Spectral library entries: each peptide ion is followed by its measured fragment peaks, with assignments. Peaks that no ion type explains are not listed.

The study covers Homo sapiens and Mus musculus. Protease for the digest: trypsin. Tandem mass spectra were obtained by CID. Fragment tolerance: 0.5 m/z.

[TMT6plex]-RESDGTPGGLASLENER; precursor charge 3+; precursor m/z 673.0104
258.1 7 b(2)^2+
358.0 21 a(1)
359.0 100 b(4)^2+
387.5 12 b(5)^2+
418.1 16 y(3)
429.0 7 b(6)-H2O^2+
515.1 11 b(2) or b(8)^2+
544.0 80 b(9)^2+
547.1 21 y(4)
571.6 39 y(11)^2+
600.3 78 b(10)^2+
635.8 55 b(11)^2+
660.1 21 y(5)
667.1 72 p-H2O^3+
679.1 7 b(12)^2+
717.2 13 b(4)
736.1 14 b(13)^2+
747.3 50 y(6)
748.2 11 y(6) 13C
774.2 7 b(5)
800.4 28 b(14)^2+
818.2 54 y(7)
819.2 23 y(7) 13C
857.3 29 b(15)^2+ or b(6)-H2O
875.3 18 b(6)
876.3 9 b(6) 13C
922.1 46 b(16)^2+
931.4 12 y(8)
932.3 7 y(8) 13C
988.3 15 y(9)
1045.3 18 y(10)
1046.4 14 y(10) 13C
1086.4 10 b(9)
1142.3 20 y(11)
1143.2 14 y(11) 13C
Certainty: almost certain, 99%

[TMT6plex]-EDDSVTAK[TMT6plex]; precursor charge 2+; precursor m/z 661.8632
331.0 11 a(1)
376.1 15 y(1)
447.4 15 y(2)
448.4 4 y(2) 13C
474.1 43 b(2)
475.3 5 b(2) 13C
531.3 10 y(3)-NH3
548.2 25 y(3)
589.2 100 b(3)
590.1 15 b(3) 13C
629.4 17 y(4)-H2O
647.1 12 y(4)
652.6 24 p-H2O^2+
676.1 10 b(4)
677.1 4 b(4) 13C
734.4 92 y(5)
775.1 12 b(5)
849.4 32 y(6)
876.1 5 b(6)
964.4 15 y(7)
965.5 8 y(7) 13C
Certainty: almost certain, 99%

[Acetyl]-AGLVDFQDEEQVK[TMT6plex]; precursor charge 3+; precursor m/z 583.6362
256.0 6 a(3)
284.3 27 b(3)
376.1 58 y(1)
377.2 17 y(1) 13C
383.1 20 b(4)
384.2 5 b(4) 13C
475.2 15 y(2)
489.1 12 y(6)^2+
552.9 11 y(7)^2+
626.5 12 y(8)^2+
645.2 6 b(6)
684.0 96 y(9)^2+
687.0 70 b(12)^2+
733.6 100 y(10)^2+
Certainty: almost certain, 98%

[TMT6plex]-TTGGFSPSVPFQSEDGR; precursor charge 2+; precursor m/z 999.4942
331.3 9 b(1)
693.2 27 b(5)
780.3 72 b(6)
877.3 8 b(7)
935.5 100 y(8)
936.5 26 y(8) 13C
990.6 29 p-H2O^2+
1063.4 61 b(9)
1218.3 26 y(11)
1219.3 17 y(11) 13C
1305.4 31 y(12)
1307.6 14 b(11)
1435.4 12 b(12) or y(13)-NH3
1766.6 44 b(15)
Certainty: almost certain, 99%

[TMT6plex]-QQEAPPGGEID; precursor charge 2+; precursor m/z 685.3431
247.2 16 y(2)
486.3 32 b(2)
569.2 23 y(6)-H2O
587.2 100 y(6)
588.0 11 y(6) 13C
658.4 98 a(4)
666.2 25 y(7)-H2O
669.2 18 b(4)-NH3
755.3 27 y(8)
756.3 9 y(8) 13C
783.4 16 b(5)
937.3 11 b(7)
1123.5 64 b(9)
1124.5 22 b(9) 13C
Certainty: almost certain, 99%